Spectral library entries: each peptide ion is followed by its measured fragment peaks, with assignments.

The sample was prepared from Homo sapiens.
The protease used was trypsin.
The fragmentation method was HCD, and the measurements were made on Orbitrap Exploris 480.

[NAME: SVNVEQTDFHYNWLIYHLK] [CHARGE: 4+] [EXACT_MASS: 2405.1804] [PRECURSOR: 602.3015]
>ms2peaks
141.102(72)
159.092(149) immonium W
159.113(999) a2
169.097(84) b2-H2O
186.123(421) VN-CO internal
187.107(215) b2
201.123(36)
214.118(121) VN internal
240.097(46)
251.150(48) HL internal
260.196(58) y2
285.134(27) FH internal
301.129(73) HY internal
301.150(106) b3
343.161(31) NVE internal
372.224(16) a4
397.255(102) y3
400.218(18) b4
414.213(105) NWL internal
456.170(12)
501.208(14) TDFH internal
527.297(33) NWLI internal
560.318(158) y4
612.241(11)
673.402(169) y5
693.868(37) y10(2+)
758.308(19)
767.403(34) y11(2+)
786.487(66) y6
824.915(20) y12(2+)
866.422(12)
875.443(49) y13(2+)
930.957(52) y14-NH3(2+)
972.564(31) y7
994.986(38) y15-H2O(2+)
1003.990(58) y15(2+)
1059.017(31)
1086.608(50) y8
1203.488(14)
1221.500(16)
1249.673(61) y9
1301.589(11)
1334.575(13)
1386.724(25) y10
1430.651(12)
1447.665(18)
1610.743(13)
1611.724(14)
Conf.: 0.99

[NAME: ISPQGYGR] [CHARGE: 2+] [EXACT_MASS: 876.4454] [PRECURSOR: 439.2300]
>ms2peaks
129.102(999)
130.086(251)
147.113(332)
159.113(192)
175.119(503) y1
189.087(206)
201.123(105) b2
207.113(229)
217.082(337)
237.123(158)
241.128(131)
242.186(100)
330.658(80) y6-NH3(2+)
339.172(368) y6(2+)
354.212(57)
387.235(129)
395.204(172) y3
411.177(61)
425.239(142)
450.282(112)
452.225(231) y4
490.261(75)
500.797(68)
505.797(62)
558.319(177)
563.256(82) y5-NH3
580.284(193) y5
608.332(191)
629.366(58)
644.312(79)
677.336(227) y6
740.393(73)
758.403(193)
764.363(71) y7
777.434(70)
786.471(45)
829.432(27)
853.475(36)
886.498(135)
899.559(35)
Conf.: 0.99

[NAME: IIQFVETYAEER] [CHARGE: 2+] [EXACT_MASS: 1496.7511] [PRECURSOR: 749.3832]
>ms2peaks
120.081(204) immonium F
129.102(280)
136.076(229) immonium Y
175.119(227) y1
195.087(351)
199.180(723) a2
223.108(94)
227.175(280) b2
242.150(175) IQ internal
248.139(137) QF-CO internal
258.124(95)
276.135(128) QF internal
304.161(199) y2
342.156(125)
355.234(436) b3
358.176(78)
375.203(89) QFV internal
389.218(74) IQF internal
415.185(56)
433.204(89) y3
471.197(76)
473.272(285)
486.236(46)
502.303(86) b4
504.240(202) y4
542.237(76)
570.296(45)
587.315(92)
627.294(427) y10-H2O(2+)
661.311(61)
667.306(252) y5
686.385(67)
689.306(86)
746.325(50)
768.351(555) y6
785.455(150)
829.361(88)
879.385(85) y7-H2O
884.519(289)
897.394(999) y7
942.445(73)
960.457(65)
983.583(61)
996.463(855) y8
998.444(93)
1092.581(49)
1143.532(921) y9
1253.585(82) y10-H2O
1254.562(190) y10-NH3
1271.591(500) y10
1355.898(35)
1534.691(37)
Conf.: 0.99